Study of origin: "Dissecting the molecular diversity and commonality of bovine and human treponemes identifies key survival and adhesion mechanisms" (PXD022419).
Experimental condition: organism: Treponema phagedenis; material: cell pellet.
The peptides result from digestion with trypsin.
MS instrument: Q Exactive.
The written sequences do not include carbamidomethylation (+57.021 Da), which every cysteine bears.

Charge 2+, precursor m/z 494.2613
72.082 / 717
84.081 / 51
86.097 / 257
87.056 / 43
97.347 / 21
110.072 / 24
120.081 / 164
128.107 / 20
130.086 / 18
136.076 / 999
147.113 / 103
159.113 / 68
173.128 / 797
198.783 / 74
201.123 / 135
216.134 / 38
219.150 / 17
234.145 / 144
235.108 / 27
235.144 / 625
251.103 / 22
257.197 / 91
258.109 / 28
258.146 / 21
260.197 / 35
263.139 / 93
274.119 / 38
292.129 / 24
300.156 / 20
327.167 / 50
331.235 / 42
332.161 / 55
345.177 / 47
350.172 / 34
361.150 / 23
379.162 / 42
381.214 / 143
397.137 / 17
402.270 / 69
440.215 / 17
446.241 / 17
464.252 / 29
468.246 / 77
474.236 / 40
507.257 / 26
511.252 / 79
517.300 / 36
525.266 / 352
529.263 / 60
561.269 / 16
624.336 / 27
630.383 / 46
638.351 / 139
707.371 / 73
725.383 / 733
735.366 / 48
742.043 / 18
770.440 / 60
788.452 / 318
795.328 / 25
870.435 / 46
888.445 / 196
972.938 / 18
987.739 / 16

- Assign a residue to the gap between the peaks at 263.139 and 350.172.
  Gap: 87.033 | Match: serine (S) | Residue mass: 87.032

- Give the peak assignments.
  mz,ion
147.113,y(1) +K
234.145,y(2) +S
381.214,y(3) +F
468.246,y(4) +S
525.266,y(5) +G
638.351,y(6) +I
725.383,y(7) +S
888.445,y(8) +Y
263.139,b(2) +VY
350.172,b(3) +S
130.086,y(1)-NH3
216.134,y(2)-H2O
507.257,y(5)-H2O
707.371,y(7)-H2O
870.435,y(8)-H2O
332.161,b(3)-H2O
235.144,a(2)
235.108,SF internal
251.103,YS internal
274.119,GSF-H2O internal
292.129,GSF internal
345.177,SIGS internal
379.162,GSFS internal
72.082,immonium V
84.081,immonium K-NH3
86.097,immonium L/I
120.081,immonium F
136.076,immonium Y

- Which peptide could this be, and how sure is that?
  - VYSIGSFSK - 0.99
Likely also present: SIGTIDAALK (2+, m/z 494.79): b(2) 201.123, b(3) 258.146, y(2) 260.197, y(3) 331.235, y(4) 402.270, y(5) 517.300, y(6) 630.383, y(8) 788.452